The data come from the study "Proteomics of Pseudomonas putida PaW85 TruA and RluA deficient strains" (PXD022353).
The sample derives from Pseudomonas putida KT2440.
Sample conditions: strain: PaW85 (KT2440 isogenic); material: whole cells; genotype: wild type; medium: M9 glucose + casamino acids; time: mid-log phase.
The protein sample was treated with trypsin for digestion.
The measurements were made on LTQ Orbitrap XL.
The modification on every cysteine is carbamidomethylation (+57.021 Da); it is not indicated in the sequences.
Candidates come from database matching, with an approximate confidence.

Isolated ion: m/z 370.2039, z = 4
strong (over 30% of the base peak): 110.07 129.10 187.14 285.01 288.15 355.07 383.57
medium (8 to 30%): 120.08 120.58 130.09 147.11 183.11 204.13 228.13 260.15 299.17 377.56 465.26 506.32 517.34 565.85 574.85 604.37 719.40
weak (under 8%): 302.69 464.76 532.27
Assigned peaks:
m/z 147.11: y1 +K
m/z 517.34: y4 +TLR
m/z 604.37: y5 +S
m/z 302.69: y5^2
m/z 719.40: y6 +D
m/z 288.15: b2 +RM
m/z 532.27: b4 +PF
m/z 129.10: y1-H2O
m/z 130.09: y1-NH3
m/z 464.76: y8-H2O^2
m/z 465.26: y8-NH3^2
m/z 260.15: a2
m/z 120.08: imm. F
First choice: RMPFQVDSTLRK
Estimated confidence: confident
Chemical formula: C64H108N20O18S
Calculated mass: 1476.7871 Da
From protein: Propionyl-CoA:succinate CoA transferase (scpC, Q88RH5)
Location: 85-96